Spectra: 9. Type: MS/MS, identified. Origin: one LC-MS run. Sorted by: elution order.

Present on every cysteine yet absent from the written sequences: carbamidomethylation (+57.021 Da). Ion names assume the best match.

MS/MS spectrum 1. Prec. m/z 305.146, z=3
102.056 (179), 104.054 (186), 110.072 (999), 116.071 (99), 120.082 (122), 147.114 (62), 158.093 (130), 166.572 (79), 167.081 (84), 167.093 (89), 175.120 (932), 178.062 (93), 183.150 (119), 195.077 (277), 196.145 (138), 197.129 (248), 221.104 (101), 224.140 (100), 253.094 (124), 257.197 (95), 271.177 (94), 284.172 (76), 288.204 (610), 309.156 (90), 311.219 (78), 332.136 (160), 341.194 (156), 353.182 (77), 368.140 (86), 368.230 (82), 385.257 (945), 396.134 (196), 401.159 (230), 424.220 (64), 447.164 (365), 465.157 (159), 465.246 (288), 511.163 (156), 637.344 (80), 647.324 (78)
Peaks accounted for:
175.120  y1
288.204  y2
385.257  y3
637.344  y5
158.093  y1-NH3
271.177  y2-NH3
368.230  y3-NH3
396.134  b3-H2O
511.163  b4-H2O
102.056  a1
253.094  internal HD
104.054  Imm-M
110.072  Imm-H
Leading candidate: EM(ox)HDPLR - 98%

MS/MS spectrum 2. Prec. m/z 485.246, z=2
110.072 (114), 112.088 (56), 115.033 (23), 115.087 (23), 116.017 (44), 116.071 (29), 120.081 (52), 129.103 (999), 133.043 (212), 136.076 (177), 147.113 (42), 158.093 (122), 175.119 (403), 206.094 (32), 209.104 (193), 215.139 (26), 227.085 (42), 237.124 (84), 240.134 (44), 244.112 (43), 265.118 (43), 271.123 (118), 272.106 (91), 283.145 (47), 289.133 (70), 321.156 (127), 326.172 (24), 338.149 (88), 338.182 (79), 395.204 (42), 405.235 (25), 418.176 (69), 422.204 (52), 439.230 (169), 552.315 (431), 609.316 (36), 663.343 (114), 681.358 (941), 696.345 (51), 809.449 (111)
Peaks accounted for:
175.119  y1
338.182  y2
439.230  y3
552.315  y4
681.358  y5
809.449  y6
289.133  b2
418.176  b3
158.093  y1-NH3
321.156  y2-NH3
422.204  y3-NH3
663.343  y5-H2O
271.123  b2-H2O
272.106  b2-NH3
133.043  a1
215.139  internal LT
237.124  internal TY-CO
265.118  internal TY
112.088  Imm-R-NH3
136.076  Imm-Y
Leading candidate: CKELTYR - 99%

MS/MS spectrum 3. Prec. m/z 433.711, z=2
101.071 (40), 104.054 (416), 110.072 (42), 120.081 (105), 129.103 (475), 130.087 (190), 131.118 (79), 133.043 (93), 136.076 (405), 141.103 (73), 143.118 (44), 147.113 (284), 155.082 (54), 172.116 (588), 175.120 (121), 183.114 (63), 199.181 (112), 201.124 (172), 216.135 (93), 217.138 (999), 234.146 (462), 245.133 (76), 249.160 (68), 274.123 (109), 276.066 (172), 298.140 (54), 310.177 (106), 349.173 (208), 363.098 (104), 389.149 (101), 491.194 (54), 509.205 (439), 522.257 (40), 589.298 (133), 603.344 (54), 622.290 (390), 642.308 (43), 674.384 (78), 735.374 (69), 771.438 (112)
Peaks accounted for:
147.113  y1
234.146  y2
349.173  y3
509.205  y4
622.290  y5
735.374  y6
245.133  b2
129.103  y1-H2O
130.087  y1-NH3
216.135  y2-H2O
491.194  y4-H2O
217.138  a2
274.123  internal IC
276.066  internal CD
363.098  internal CDS
389.149  internal ICD
104.054  Imm-M
133.043  Imm-C(cam)
Leading candidate: MIICDSK - 99%

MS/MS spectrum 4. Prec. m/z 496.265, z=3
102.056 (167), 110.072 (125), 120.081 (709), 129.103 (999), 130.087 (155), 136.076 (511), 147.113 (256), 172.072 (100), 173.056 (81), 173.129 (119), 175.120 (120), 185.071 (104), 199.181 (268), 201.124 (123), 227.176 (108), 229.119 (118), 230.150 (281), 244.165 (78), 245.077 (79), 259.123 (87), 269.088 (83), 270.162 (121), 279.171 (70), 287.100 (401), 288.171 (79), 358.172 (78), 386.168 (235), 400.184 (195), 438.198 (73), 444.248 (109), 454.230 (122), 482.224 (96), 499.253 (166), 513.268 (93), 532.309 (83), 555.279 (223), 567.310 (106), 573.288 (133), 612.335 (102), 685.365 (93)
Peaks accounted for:
532.309  y5
573.288  y11(2+)
227.176  b2
513.268  b5
612.335  b6
199.181  a2
102.056  Imm-E
Leading candidate: ILDGNVVEDTKVNA - 90%

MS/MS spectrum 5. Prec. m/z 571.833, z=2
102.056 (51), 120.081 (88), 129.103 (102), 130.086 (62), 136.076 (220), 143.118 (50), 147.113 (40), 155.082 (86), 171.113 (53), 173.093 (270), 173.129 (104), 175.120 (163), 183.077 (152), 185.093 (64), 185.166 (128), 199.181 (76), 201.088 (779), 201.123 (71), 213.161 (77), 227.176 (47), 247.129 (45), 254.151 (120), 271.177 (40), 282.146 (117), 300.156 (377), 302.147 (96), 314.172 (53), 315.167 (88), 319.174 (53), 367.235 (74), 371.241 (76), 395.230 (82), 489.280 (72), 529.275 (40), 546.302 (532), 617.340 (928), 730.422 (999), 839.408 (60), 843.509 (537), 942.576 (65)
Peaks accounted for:
175.120  y1
319.174  y3
489.280  y5
546.302  y6
617.340  y7
730.422  y8
843.509  y9
942.576  y10
201.088  b2
300.156  b3
302.147  y3-NH3
529.275  y6-NH3
183.077  b2-H2O
282.146  b3-H2O
395.230  b4-H2O
102.056  a1
173.093  a2
143.118  internal AV-CO
171.113  internal AV
185.166  internal VI-CO
199.181  internal IL-CO
213.161  internal VI
227.176  internal IL
315.167  internal GLGS
Leading candidate: EAVILAGGLGSR - 99%

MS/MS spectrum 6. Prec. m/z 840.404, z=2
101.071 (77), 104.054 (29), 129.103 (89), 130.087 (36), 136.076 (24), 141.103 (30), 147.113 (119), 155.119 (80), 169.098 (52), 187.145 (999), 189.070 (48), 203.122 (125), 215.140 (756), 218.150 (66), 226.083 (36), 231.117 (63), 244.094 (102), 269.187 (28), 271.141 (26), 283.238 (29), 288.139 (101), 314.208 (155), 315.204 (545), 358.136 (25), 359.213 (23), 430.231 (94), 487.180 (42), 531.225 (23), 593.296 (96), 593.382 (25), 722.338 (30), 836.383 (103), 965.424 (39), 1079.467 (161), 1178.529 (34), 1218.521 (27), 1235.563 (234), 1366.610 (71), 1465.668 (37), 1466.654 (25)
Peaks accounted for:
147.113  y1
218.150  y2
315.204  y3
430.231  y4
593.296  y5
722.338  y6
836.383  y7
965.424  y8
1079.467  y9
1178.529  y10
1235.563  y11
1366.610  y12
1465.668  y13
215.140  b2
314.208  b3
129.103  y1-H2O
130.087  y1-NH3
1218.521  y11-NH3
187.145  a2
141.103  internal PA-CO
169.098  internal PA
189.070  internal MG
203.122  internal VM-CO
226.083  internal NE-H2O
231.117  internal VM
244.094  internal NE
271.141  internal GVN
288.139  internal VMG
358.136  internal NEN
487.180  internal NENE
104.054  Imm-M
136.076  Imm-Y
Leading candidate: TIVMGVNENEYDPAK - 99%

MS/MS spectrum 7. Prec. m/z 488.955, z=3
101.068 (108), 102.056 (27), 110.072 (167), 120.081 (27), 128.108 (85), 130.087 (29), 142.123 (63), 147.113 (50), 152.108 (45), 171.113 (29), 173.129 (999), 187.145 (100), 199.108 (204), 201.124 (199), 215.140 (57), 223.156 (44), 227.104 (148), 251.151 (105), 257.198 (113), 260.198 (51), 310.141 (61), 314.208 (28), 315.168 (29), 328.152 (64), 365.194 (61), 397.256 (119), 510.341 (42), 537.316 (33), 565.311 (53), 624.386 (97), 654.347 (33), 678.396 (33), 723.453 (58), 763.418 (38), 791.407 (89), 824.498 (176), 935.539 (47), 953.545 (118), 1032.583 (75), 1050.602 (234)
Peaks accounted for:
147.113  y1
260.198  y2
397.256  y3
510.341  y4
624.386  y5
723.453  y6
824.498  y7
953.545  y8
1050.602  y9
201.124  b2
314.208  b3
130.087  y1-NH3
935.539  y8-H2O
1032.583  y9-H2O
173.129  a2
171.113  internal TP-CO
187.145  internal LT-CO
199.108  internal TP
215.140  internal LT
223.156  internal LH-CO
227.104  internal PE
251.151  internal LH
310.141  internal TPE-H2O
315.168  internal TVN
328.152  internal TPE
365.194  internal NLH
654.347  internal PETVNL
102.056  Imm-E
110.072  Imm-H
Leading candidate: TVLTPETVNLHLK - 99%

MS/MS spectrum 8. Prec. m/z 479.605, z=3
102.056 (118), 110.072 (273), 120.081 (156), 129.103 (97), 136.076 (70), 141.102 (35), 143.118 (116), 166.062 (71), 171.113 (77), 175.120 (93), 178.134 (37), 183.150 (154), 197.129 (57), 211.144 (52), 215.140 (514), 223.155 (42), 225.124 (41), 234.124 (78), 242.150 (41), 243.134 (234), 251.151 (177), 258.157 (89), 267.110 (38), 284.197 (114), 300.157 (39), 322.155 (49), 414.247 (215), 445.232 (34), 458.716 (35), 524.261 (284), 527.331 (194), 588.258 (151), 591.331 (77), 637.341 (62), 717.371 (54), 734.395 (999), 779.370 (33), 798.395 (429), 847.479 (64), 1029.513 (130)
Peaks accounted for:
175.120  y1
322.155  y2
588.258  y4
798.395  y6
243.134  b2
258.157  y2-CH4SO
524.261  y4-CH4SO
637.341  y5-CH4SO
734.395  y6-CH4SO
847.479  y7-CH4SO
225.124  b2-H2O
215.140  a2
284.197  internal LGI
300.157  internal ELG
102.056  Imm-E
110.072  Imm-H
Leading candidate: LELGIIPIHEM(ox)R - 90%

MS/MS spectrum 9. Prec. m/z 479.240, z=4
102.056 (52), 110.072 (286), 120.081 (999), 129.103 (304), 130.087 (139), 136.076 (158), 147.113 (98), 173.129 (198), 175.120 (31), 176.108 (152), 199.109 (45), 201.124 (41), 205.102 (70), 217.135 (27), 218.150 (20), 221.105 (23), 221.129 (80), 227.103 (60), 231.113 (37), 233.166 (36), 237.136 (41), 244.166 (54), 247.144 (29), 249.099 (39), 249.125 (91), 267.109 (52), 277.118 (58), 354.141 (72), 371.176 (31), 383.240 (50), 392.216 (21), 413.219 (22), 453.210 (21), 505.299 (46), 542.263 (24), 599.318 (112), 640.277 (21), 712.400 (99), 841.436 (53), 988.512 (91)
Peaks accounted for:
147.113  y1
218.150  y2
392.216  y4
505.299  y5
129.103  y1-H2O
130.087  y1-NH3
201.124  y2-NH3
277.118  b4-NH3(2+)
640.277  b10-NH3(2+)
199.109  internal PE-CO
227.103  internal PE
249.099  internal EH-H2O
267.109  internal EH
102.056  Imm-E
110.072  Imm-H
120.081  Imm-F
136.076  Imm-Y
Leading candidate: KYDYSPEFEHLLSSAK - 90%
Probable second peptide in the scan: FTSIFELSEHVK, 3+, precursor 479.59. Ions: b2 249.125, y3 383.240, y5 599.318, y6 712.400, y7 841.436, y8 988.512

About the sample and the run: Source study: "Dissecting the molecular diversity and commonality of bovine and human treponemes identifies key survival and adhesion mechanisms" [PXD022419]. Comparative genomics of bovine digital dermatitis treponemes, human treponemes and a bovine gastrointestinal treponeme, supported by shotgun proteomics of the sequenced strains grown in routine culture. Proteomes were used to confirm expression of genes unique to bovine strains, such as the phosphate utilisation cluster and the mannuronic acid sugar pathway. Recorded for this sample: organism: Treponema sp. T19; material: cell pellet. The enzyme used for digestion was trypsin. The spectra were recorded on Q Exactive.